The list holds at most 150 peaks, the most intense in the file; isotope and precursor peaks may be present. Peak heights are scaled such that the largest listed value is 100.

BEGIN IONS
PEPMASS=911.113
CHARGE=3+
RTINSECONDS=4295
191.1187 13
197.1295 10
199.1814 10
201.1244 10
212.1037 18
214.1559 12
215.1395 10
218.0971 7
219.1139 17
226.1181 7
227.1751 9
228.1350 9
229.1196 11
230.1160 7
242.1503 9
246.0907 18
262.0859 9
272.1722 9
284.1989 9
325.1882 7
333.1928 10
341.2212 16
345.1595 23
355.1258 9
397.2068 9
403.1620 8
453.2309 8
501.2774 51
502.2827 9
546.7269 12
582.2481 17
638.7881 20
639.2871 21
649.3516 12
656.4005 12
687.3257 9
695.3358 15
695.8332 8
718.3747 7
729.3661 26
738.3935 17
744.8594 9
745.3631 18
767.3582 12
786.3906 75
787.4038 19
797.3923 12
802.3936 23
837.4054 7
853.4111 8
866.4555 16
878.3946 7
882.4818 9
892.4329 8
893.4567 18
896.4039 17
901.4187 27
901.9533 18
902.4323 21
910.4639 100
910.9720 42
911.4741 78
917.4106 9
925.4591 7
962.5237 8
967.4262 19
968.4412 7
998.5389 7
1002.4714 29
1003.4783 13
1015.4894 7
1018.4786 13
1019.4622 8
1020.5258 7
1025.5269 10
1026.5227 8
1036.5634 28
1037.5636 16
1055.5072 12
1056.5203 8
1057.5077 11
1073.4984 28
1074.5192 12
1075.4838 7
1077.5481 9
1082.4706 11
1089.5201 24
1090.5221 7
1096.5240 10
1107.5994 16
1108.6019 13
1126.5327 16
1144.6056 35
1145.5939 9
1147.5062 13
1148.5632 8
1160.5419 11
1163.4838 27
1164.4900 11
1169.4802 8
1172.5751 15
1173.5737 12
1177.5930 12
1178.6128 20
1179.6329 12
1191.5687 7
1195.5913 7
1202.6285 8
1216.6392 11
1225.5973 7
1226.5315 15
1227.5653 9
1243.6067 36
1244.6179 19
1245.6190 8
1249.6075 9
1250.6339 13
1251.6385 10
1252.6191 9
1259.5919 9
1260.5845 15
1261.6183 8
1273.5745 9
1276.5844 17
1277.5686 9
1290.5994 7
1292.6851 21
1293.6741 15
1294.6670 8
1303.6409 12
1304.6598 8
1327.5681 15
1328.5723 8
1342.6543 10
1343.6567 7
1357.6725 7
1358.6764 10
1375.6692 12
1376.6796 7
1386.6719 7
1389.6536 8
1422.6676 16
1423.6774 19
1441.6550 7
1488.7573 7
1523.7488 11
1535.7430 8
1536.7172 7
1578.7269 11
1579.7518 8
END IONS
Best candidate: NMVTGAAQM[+15.9949]DGAILVVAATDGPMPQTR - fairly high, 85%
PTMs: oxidation on M9
Peak labels: 501.2774 = y4, 729.3661 = y6, 786.3906 = y7, 901.4187 = y8, 1002.4714 = y9, 1073.4984 = y10, 1243.6067 = y12, 246.0907 = b2, 345.1595 = b3, 1163.4838 = b12, 1276.5844 = b13, 1389.6536 = b14, 1055.5072 = y10-18, 1126.5327 = y11-18, 1225.5973 = y12-18, 218.0971 = a2, 242.1503 = int(GAI), 502.2827 = y4+i, 1003.4783 = y9+i, 1164.4900 = b12+i, 1244.6179 = y12+i, 1245.6190 = y12+2i

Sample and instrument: The specimen is from Maribacter sp. MAR_2009_72. Sample details: strain: MAR_2009_72 (DSM 29384); material: cells; medium: HaHa_100V with 0.3 g/L casamino acids; treatment: galactose; dose: 2 g/L; time: harvest at OD600 0.25. For digestion, trypsin was used. Recorded with HCD fragmentation (instrument: Q Exactive HF).